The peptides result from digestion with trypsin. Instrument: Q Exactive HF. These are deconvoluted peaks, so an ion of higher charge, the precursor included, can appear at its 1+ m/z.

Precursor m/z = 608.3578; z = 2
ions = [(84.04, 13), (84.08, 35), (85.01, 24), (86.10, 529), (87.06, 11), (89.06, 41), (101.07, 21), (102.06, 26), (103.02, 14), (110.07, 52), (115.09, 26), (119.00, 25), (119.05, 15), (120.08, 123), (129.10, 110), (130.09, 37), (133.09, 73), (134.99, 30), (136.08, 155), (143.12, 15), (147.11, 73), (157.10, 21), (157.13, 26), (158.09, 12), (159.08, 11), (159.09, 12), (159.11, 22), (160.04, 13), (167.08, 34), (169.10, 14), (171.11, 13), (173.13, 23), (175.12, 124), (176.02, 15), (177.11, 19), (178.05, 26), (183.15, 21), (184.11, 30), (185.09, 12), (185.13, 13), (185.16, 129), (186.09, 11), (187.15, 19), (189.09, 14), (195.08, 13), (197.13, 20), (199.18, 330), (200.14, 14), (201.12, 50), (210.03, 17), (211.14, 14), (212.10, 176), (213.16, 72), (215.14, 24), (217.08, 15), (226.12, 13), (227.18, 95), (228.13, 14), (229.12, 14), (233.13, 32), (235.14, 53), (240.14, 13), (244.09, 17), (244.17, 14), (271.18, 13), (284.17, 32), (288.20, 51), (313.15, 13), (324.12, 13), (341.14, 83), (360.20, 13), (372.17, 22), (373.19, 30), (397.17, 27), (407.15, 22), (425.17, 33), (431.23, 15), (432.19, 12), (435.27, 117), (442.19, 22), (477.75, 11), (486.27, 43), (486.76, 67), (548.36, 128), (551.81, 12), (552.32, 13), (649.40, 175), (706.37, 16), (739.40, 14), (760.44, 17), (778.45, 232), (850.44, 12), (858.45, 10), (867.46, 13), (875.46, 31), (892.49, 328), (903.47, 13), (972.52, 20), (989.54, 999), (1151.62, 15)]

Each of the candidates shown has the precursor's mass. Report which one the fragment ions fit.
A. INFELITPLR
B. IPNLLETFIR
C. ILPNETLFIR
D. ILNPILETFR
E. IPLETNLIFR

C, i.e. ILPNETLFIR.

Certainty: 99%
Ion assignments: 84.04 = imm E-H2O; 86.10 = imm L/I; 87.06 = imm N; 102.06 = imm E; 120.08 = imm F; 158.09 = y1-NH3; 175.12 = y1; 183.15 = internal-LP-CO; 184.11 = internal-PN-CO; 187.15 = internal-TL-CO; 197.13 = internal-TL-H2O; 199.18 = a2; 211.14 = internal-LP; 212.10 = internal-PN; 215.14 = internal-TL; 227.18 = b2; 244.09 = internal-NE; 271.18 = y2-NH3; 288.20 = y2; 341.14 = internal-PNE; 435.27 = y3; 442.19 = internal-PNET; 486.27 = y8-H2O(2+); 486.76 = y8-NH3(2+); 548.36 = y4; 551.81 = y9(2+); 649.40 = y5; 760.44 = y6-H2O; 778.45 = y6; 875.46 = y7-NH3; 892.49 = y7; 972.52 = y8-NH3; 989.54 = y8